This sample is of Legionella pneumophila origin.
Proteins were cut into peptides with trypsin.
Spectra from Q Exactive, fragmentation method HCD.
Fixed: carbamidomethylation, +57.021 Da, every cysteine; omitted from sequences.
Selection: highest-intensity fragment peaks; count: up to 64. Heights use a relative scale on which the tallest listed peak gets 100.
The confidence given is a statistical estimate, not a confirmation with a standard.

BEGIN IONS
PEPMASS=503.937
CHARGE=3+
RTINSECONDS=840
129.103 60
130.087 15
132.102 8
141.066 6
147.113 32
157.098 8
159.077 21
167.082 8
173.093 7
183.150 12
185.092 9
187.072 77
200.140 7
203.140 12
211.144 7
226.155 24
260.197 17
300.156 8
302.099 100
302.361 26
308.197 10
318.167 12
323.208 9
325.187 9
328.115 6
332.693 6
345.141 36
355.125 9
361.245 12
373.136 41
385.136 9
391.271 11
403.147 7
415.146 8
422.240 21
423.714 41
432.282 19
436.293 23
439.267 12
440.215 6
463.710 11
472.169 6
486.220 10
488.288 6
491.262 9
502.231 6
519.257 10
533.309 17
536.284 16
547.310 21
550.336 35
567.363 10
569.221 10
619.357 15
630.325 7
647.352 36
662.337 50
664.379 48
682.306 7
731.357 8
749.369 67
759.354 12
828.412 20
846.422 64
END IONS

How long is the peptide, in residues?
Length: 14 residues.

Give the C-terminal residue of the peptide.
Lysine (K).

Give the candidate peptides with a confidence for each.
* KPPINNPSDDATIK [0.99]

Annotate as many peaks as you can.
302.099 = internal DDA, 187.072 = internal DA, 749.369 = y7, 846.422 = y8, 129.103 = y1-H2O, 662.337 = y6, 664.379 = b6, 423.714 = y8++, 647.352 = b6-NH3, 550.336 = b5, 147.113 = y1, 226.155 = b2, 436.293 = b4, 159.077 = internal DA-CO, 547.310 = y5, 422.240 = internal PPIN, 828.412 = y8-H2O, 432.282 = y4, 533.309 = b5-NH3, 260.197 = y2, 536.284 = internal PPINN, 130.087 = y1-NH3, 361.245 = y3, 183.150 = internal PI-CO, 308.197 = internal PPI, 325.187 = internal PIN, 323.208 = b3, 185.092 = internal PS, 731.357 = y7-H2O, 415.146 = internal PSDD, 167.082 = internal PS-H2O, 157.098 = internal PS-CO, 403.147 = internal DDAT, 211.144 = internal PI, 173.093 = internal AT, 332.693 = b6++

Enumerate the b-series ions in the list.
b2, b3, b4, b5 and b6.